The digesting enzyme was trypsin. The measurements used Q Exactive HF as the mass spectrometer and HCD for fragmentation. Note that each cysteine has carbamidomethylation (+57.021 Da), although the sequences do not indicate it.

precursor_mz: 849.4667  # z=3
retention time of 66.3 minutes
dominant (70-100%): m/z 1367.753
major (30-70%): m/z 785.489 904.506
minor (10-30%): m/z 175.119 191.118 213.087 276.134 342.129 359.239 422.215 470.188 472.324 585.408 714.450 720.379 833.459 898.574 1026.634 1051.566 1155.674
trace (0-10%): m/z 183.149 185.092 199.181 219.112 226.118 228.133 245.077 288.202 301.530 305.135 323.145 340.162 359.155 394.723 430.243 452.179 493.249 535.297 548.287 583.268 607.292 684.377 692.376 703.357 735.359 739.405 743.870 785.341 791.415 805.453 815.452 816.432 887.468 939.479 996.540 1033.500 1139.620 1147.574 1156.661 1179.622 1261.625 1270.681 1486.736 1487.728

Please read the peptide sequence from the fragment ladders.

In neutral form, the 3+ precursor at m/z 849.4667 has a mass of 2545.378 Da.

Take water plus a proton (19.018) as the start and read the y series from the C-terminus:
y1 175.119: +156.101 = R
y2 288.202: +113.083 = L/I
y3 359.239: +71.037 = A
y4 472.324: +113.085 = L/I
y5 585.408: +113.084 = L/I
y6 714.450: +129.042 = E
y7 785.489: +71.039 = A
y8 898.574: +113.085 = L/I
y9 1026.634: +128.060 = Q
y10 1155.674: +129.040 = E
y11 1270.681: +115.007 = D
y12 1367.753: +97.072 = P
Step from the last y ion to MH+: 1178.63 = a gap, not read here

With a proton (1.007) as the starting point, the b ladder from the N-terminus reads:
b? 323.145: +322.138 = a gap, not read here
b? 422.215: +99.070 = V
b? 493.249: +71.034 = A
b? 607.292: +114.043 = N
b? 720.379: +113.087 = L/I
b? 833.459: +113.080 = L/I
b? 904.506: +71.047 = A
b? 1051.566: +147.060 = F
b? 1179.622: +128.056 = Q

Result: [322.138 Da]VANLLAFQPDEQLAELLALR, incomplete where a mass is shown. I and L are not distinguished.

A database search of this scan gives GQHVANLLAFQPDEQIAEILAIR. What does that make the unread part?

322.138 Da is GQH, whose residues add up to 322.139.
Total: 2545.365 Da calculated, 2545.378 Da from the precursor.

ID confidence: confident, 99%
Marked peaks: 175.12 (y1) | 185.09 (int(PD-CO)) | 191.12 (int(AF-CO)) | 213.09 (int(PD)) | 219.11 (int(AF)) | 226.12 (int(QP)) | 228.13 (int(NL)) | 245.08 (int(DE)) | 276.13 (int(FQ)) | 288.20 (y2) | 305.14 (b3-H2O) | 323.15 (b3) | 342.13 (int(PDE)) | 359.24 (y3) | 422.22 (b4) | 470.19 (int(QPDE)) | 472.32 (y4) | 493.25 (b5) | 583.27 (int(PDEQI)) | 585.41 (y5) | 607.29 (b6) | 684.38 (y12++) | 703.36 (b7-NH3) | 714.45 (y6) | 720.38 (b7) | 739.41 (y13-H2O++) | 785.49 (y7) | 815.45 (b8-H2O) | 816.43 (b8-NH3) | 833.46 (b8) | 887.47 (b9-NH3) | 898.57 (y8) | 904.51 (b9) | 1026.63 (y9) | 1051.57 (b10) | 1155.67 (y10) | 1179.62 (b11) | 1270.68 (y11) | 1367.75 (y12)